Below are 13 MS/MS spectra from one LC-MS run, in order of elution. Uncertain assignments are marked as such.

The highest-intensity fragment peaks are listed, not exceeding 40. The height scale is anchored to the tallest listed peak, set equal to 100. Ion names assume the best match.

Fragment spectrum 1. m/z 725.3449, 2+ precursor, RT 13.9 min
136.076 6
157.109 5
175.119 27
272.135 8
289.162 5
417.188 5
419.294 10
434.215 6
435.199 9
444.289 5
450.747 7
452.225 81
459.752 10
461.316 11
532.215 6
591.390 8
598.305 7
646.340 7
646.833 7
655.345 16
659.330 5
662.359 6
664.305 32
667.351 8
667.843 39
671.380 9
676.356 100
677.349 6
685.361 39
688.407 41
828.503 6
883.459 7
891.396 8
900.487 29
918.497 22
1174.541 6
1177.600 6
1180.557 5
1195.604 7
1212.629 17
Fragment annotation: 175.119 -> y1+; 289.162 -> y2+; 452.225 -> y3+; 664.305 -> y5+; 461.316 -> b1+; 157.109 -> y1-H2O+; 272.135 -> y2-NH3+; 434.215 -> y3-H2O+; 435.199 -> y3-NH3+; 891.396 -> y8-H3PO4+; 688.407 -> b4-H3PO4+; 900.487 -> b6-H3PO4+; 450.747 -> b6-H3PO4++; 1177.600 -> b8-H3PO4+; 591.390 -> a3+; 676.356 -> p-H3PO4++; 136.076 -> immonium Y
Call: [TMTpro]-RSAS[Phospho]PDYNR [probable, 90%] / [TMTpro]-RS[Phospho]ASPDYNR [outside chance, 10%]
Localization is not certain.
Protein match: E3 ubiquitin-protein ligase TRIP12 (Trip12, G5E870)

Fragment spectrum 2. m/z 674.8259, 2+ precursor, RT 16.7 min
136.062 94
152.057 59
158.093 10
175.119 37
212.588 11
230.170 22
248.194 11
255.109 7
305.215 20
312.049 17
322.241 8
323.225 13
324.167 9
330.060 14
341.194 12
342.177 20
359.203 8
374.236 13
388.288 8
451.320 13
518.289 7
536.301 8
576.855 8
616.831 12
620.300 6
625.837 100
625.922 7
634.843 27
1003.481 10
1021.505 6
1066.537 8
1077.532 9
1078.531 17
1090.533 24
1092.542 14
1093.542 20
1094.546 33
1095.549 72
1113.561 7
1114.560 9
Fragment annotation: 175.119 -> y1+; 359.203 -> y3+; 620.300 -> y6+; 158.093 -> y1-NH3+; 341.194 -> y3-H2O+; 342.177 -> y3-NH3+; 518.289 -> b3-H3PO4+; 625.837 -> p-H3PO4++; 305.215 -> cleaved tag
Call: [TMTpro]-S[Phospho]GSISSSPSR [favoured, 70%] / [TMTpro]-SGS[Phospho]ISSSPSR [outside chance, 10%] / [TMTpro]-SGSISSS[Phospho]PSR [outside chance, 5%]
Localization is not certain.
Protein match: Delta(14)-sterol reductase LBR (Lbr, Q3U9G9)

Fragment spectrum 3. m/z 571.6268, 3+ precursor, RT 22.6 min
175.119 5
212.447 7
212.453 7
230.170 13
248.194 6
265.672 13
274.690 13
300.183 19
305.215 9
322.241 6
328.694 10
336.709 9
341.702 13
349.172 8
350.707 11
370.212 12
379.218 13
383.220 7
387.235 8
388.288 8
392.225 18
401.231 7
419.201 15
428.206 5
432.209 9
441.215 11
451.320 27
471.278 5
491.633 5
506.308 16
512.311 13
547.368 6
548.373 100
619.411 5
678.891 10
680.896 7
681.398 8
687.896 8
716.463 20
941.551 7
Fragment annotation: 451.320 -> y1+; 548.373 -> y2+; 274.690 -> y2++; 619.411 -> y3+; 716.463 -> y4+; 265.672 -> b2-H3PO4++; 349.172 -> b3-H3PO4++; 305.215 -> cleaved tag
Call: [TMTpro]-S[Phospho]RS[Phospho]TTPAPK[TMTpro] [favoured, 70%] / [TMTpro]-S[Phospho]RSTT[Phospho]PAPK[TMTpro] [outside chance, 25%] / [TMTpro]-S[Phospho]RST[Phospho]TPAPK[TMTpro] [outside chance, 5%]
Localization is not certain.
Protein match: Serine/arginine repetitive matrix protein 2 (Srrm2, Q8BTI8)

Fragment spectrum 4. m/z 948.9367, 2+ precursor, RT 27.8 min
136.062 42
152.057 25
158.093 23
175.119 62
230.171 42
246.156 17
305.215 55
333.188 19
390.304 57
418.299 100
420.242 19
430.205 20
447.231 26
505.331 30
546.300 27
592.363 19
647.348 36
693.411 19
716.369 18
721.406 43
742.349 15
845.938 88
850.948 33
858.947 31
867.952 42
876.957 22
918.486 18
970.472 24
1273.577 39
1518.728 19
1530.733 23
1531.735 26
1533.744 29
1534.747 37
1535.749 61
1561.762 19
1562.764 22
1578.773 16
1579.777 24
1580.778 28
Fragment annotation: 175.119 -> y1+; 246.156 -> y2+; 333.188 -> y3+; 447.231 -> y4+; 546.300 -> y5+; 647.348 -> y6+; 418.299 -> b1+; 505.331 -> b2+; 592.363 -> b3+; 721.406 -> b4+; 158.093 -> y1-NH3+; 430.205 -> y4-NH3+; 716.369 -> y7-H3PO4+; 918.486 -> b6-CH4SO+; 390.304 -> a1+; 693.411 -> a4+; 305.215 -> cleaved tag
Call: [TMTpro]-LSSEM[Oxidation]NTS[Phospho]TVNSAR [probable, 85%] / [TMTpro]-LSSEM[Oxidation]NTST[Phospho]VNSAR [outside chance, 5%]
Localization is not certain.
Protein match: Lamin-B1 (Lmnb1, P14733)

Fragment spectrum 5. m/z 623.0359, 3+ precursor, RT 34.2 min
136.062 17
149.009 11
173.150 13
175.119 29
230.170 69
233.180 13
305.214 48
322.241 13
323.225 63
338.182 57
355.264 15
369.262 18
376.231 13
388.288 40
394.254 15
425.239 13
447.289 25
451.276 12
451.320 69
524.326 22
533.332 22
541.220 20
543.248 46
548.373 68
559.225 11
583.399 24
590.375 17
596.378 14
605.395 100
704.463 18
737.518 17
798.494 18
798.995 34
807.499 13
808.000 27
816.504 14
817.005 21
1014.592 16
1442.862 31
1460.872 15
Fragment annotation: 451.320 -> y1+; 548.373 -> y2+; 605.395 -> y3+; 704.463 -> y4+; 737.518 -> b1+; 369.262 -> b1++; 394.254 -> y5-H2O++; 447.289 -> b3-H3PO4++; 533.332 -> b5-H3PO4++; 590.375 -> p-H3PO4+++; 305.214 -> cleaved tag
Call: [TMTpro]-K[TMTpro]SS[Phospho]ATVGPK[TMTpro] [favoured, 75%] / [TMTpro]-K[TMTpro]S[Phospho]SATVGPK[TMTpro] [outside chance, 20%]
Localization is not certain.
Protein match: Histone H2AX (H2ax, P27661)

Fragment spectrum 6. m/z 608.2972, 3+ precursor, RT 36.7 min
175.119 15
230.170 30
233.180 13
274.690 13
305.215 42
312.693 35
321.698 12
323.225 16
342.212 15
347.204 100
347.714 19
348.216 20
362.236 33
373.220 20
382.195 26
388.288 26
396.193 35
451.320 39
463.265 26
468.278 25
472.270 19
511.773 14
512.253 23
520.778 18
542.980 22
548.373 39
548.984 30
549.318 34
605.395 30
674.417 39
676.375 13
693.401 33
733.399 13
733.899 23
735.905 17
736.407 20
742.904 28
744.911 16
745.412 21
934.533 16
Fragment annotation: 451.320 -> y1+; 548.373 -> y2+; 274.690 -> y2++; 605.395 -> y3+; 468.278 -> b1+; 312.693 -> b2++; 396.193 -> b3++; 674.417 -> y4-H3PO4+; 934.533 -> y6-H3PO4+; 693.401 -> b3-H3PO4+; 347.204 -> b3-H3PO4++; 305.215 -> cleaved tag
Call: [TMTpro]-YRS[Phospho]PYS[Phospho]GPK[TMTpro] [secure, 98%]
Protein match: RNA-binding protein 39 (Rbm39, Q8VH51)

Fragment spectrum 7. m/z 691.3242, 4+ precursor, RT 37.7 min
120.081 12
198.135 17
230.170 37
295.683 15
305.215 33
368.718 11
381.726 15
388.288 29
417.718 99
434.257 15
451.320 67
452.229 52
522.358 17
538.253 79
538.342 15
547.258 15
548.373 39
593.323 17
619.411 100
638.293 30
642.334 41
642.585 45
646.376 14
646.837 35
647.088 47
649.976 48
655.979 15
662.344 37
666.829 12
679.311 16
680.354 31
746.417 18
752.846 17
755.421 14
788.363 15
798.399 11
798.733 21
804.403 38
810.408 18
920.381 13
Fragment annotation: 451.320 -> y1+; 522.358 -> y2+; 619.411 -> y3+; 434.257 -> b1+; 295.683 -> b2++; 417.718 -> b4++; 646.376 -> y9-H3PO4++; 746.417 -> y11-H3PO4++; 452.229 -> b5-H3PO4++; 538.253 -> b7-H3PO4++; 638.293 -> b9-H3PO4++; 752.846 -> b11-H3PO4++; 788.363 -> b12-H3PO4++; 666.829 -> p-H3PO4++++; 120.081 -> immonium F; 305.215 -> cleaved tag
Call: [TMTpro]-EREDS[Phospho]GDAETQAFRS[Phospho]PAK[TMTpro] [secure, 99%]
Protein match: Bromodomain-containing protein 7 (Brd7, O88665)

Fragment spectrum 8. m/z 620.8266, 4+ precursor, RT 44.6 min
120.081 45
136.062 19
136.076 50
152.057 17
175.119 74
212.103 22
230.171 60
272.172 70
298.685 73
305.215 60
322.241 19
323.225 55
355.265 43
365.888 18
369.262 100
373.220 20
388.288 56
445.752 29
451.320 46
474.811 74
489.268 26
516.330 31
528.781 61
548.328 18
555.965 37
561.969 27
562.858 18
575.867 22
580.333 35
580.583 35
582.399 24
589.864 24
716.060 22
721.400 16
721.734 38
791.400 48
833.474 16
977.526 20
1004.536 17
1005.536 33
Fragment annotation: 175.119 -> y1+; 272.172 -> y2+; 298.685 -> y5++; 369.262 -> b1++; 474.811 -> b3++; 548.328 -> b4++; 833.474 -> y8-H3PO4+; 445.752 -> y9-H3PO4++; 977.526 -> y10-H3PO4+; 489.268 -> y10-H3PO4++; 120.081 -> immonium F; 136.076 -> immonium Y; 305.215 -> cleaved tag
Call: [TMTpro]-K[TMTpro]PNM[Oxidation]FYSGPAS[Phospho]PARPR [secure, 98%]
Protein match: ATPase family AAA domain-containing protein 2 (Atad2, G3X963)

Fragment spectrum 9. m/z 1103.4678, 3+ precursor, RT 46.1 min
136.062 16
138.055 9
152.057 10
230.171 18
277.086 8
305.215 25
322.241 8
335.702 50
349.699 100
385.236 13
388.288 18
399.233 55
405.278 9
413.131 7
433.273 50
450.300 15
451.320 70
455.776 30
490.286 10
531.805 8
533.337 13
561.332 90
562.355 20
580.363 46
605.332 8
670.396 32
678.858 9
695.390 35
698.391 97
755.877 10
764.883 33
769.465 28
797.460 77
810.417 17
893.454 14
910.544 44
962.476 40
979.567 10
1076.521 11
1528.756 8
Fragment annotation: 451.320 -> y1+; 580.363 -> y2+; 695.390 -> y3+; 810.417 -> y4+; 433.273 -> b1+; 561.332 -> b2+; 698.391 -> b3+; 349.699 -> b3++; 797.460 -> b4+; 399.233 -> b4++; 910.544 -> b5+; 455.776 -> b5++; 678.858 -> b9++; 1528.756 -> b11+; 764.883 -> b11++; 562.355 -> y2-H2O+; 893.454 -> y5-H3PO4+; 979.567 -> b6-H2O+; 490.286 -> b6-H2O++; 605.332 -> b8-H2O++; 755.877 -> b11-H2O++; 405.278 -> a1+; 533.337 -> a2+; 670.396 -> a3+; 769.465 -> a4+; 305.215 -> cleaved tag
Call: [TMTpro]-QQHVISTEEGDM[Oxidation]METNS[Phospho]T[Phospho]DDEK[TMTpro] [uncertain, 55%] / [TMTpro]-QQHVISTEEGDM[Oxidation]MET[Phospho]NST[Phospho]DDEK[TMTpro] [outside chance, 25%] / [TMTpro]-QQHVISTEEGDM[Oxidation]MET[Phospho]NS[Phospho]TDDEK[TMTpro] [outside chance, 5%]
Localization is not certain.
Protein match: Histone deacetylase complex subunit SAP130 (Sap130, Q8BIH0)

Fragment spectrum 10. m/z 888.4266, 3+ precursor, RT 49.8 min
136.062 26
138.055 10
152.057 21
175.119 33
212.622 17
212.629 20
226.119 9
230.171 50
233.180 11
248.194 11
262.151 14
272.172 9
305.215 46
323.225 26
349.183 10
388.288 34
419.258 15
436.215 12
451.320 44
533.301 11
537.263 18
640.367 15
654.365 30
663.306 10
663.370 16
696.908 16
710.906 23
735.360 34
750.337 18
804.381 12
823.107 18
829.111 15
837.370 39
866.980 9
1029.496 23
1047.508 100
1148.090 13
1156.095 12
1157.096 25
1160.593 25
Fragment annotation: 175.119 -> y1+; 262.151 -> y2+; 349.183 -> y3+; 436.215 -> y4+; 537.263 -> y5+; 419.258 -> b1+; 533.301 -> b2+; 735.360 -> b4+; 663.306 -> y7-H3PO4+; 750.337 -> y8-H3PO4+; 837.370 -> y9-H3PO4+; 1047.508 -> y11-H3PO4+; 1160.593 -> y12-H3PO4+; 804.381 -> b5-H3PO4+; 654.365 -> b7-H3PO4++; 710.906 -> b8-H3PO4++; 305.215 -> cleaved tag
Call: [TMTpro]-NNSDS[Phospho]AK[TMTpro]LPISSGS[Phospho]TSSSR [favoured, 75%] / [TMTpro]-NNSDS[Phospho]AK[TMTpro]LPISS[Phospho]GSTSSSR [outside chance, 10%] / [TMTpro]-NNSDS[Phospho]AK[TMTpro]LPISSGST[Phospho]SSSR [outside chance, 5%]
Localization is not certain.
Protein match: Adhesion G-protein coupled receptor G1 (Adgrg1, Q8K209)

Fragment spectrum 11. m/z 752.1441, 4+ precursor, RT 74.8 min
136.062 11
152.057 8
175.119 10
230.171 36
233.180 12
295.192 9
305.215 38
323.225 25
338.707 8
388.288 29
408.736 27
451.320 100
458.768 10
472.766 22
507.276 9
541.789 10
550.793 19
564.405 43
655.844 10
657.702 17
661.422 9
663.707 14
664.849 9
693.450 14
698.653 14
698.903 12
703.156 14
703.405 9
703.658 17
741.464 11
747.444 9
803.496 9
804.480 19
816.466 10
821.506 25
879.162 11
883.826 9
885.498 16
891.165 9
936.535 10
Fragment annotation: 451.320 -> y1+; 564.405 -> y2+; 693.450 -> y3+; 821.506 -> y4+; 936.535 -> y5+; 741.464 -> y7++; 295.192 -> b2++; 338.707 -> b3++; 747.444 -> b4+; 803.496 -> y4-H2O+; 804.480 -> y4-NH3+; 816.466 -> b5-H3PO4+; 408.736 -> b5-H3PO4++; 472.766 -> b6-H3PO4++; 661.422 -> LDK[TMTpro] internal; 305.215 -> cleaved tag
Call: [TMTpro]-QRSAS[Phospho]QS[Phospho]SLDK[TMTpro]LDQELK[TMTpro] [uncertain, 55%] / [TMTpro]-QRSAS[Phospho]QSS[Phospho]LDK[TMTpro]LDQELK[TMTpro] [uncertain, 45%]
Localization is not certain.
Protein match: C-Jun-amino-terminal kinase-interacting protein 4 (Spag9, Q58A65)

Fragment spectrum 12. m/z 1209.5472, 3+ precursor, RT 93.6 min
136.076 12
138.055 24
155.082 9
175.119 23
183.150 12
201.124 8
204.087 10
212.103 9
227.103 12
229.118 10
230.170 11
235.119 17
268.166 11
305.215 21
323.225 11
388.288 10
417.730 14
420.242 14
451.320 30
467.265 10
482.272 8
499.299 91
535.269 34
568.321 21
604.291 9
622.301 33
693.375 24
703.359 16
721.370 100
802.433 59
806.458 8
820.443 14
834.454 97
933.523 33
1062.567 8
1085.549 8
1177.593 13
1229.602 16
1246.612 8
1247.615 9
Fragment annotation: 175.119 -> y1+; 499.299 -> y5+; 420.242 -> b1+; 535.269 -> b2+; 622.301 -> b3+; 721.370 -> b4+; 834.454 -> b5+; 933.523 -> b6+; 1062.567 -> b7+; 1177.593 -> b8+; 482.272 -> y5-NH3+; 568.321 -> y6-H3PO4+; 802.433 -> y8-H3PO4+; 1085.549 -> y11-H3PO4+; 1229.602 -> y13-H3PO4+; 604.291 -> b3-H2O+; 703.359 -> b4-H2O+; 1246.612 -> b9-H2O+; 693.375 -> a4+; 806.458 -> a5+; 155.082 -> GP internal; 201.124 -> SL internal; 212.103 -> PGG internal; 227.103 -> EP internal; 229.118 -> VE internal; 235.119 -> PH internal; 268.166 -> PLG internal; 136.076 -> immonium Y; 305.215 -> cleaved tag; 1247.615 -> b9-H2O+ isotope
Call: [+304.2071]-DDSVIVEDSLSEPLGYC[+58.0055]DGSGPEPHS[+79.9663]PGGIR [probable, 90%]
Protein match: Zinc finger protein Eos (Ikzf4, Q8C208)

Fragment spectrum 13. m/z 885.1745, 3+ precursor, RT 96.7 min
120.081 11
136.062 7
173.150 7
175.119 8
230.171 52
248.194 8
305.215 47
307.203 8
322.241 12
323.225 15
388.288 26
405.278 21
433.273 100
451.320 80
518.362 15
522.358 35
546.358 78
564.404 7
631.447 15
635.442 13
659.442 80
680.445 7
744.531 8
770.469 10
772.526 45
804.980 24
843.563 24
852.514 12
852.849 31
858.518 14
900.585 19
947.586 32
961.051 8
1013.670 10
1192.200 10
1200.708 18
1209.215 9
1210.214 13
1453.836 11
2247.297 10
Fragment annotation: 451.320 -> y1+; 522.358 -> y2+; 635.442 -> y3+; 947.586 -> y6+; 433.273 -> b1+; 546.358 -> b2+; 659.442 -> b3+; 772.526 -> b4+; 843.563 -> b5+; 900.585 -> b6+; 1013.670 -> b7+; 770.469 -> b12++; 804.980 -> b13-H3PO4++; 961.051 -> b16-H3PO4++; 405.278 -> a1+; 518.362 -> a2+; 631.447 -> a3+; 744.531 -> a4+; 852.514 -> p-H3PO4+++; 305.215 -> cleaved tag; 852.849 -> p-H3PO4+++ isotope
Call: [TMTpro]-QLLLAGLQNAGRS[Phospho]PTNLAK[TMTpro] [secure, 99%]

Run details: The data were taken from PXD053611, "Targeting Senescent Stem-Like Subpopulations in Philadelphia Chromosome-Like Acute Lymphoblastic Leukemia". The analysed material came from Mus musculus. Experimental condition: run type: fraction series; material: leukemia cells from xenograft; health: CRLF2-rearranged Ph-like B-cell acute lymphoblastic leukemia; treatment: ruxolitinib in vivo; extract: TiO2 phosphopeptide enrichment; mixed channels: ruxolitinib 0, 3, 7, 28, 56 days in two xenograft models; fraction: 9. The digest was prepared with trypsin. Instrument: Q Exactive HF, HCD.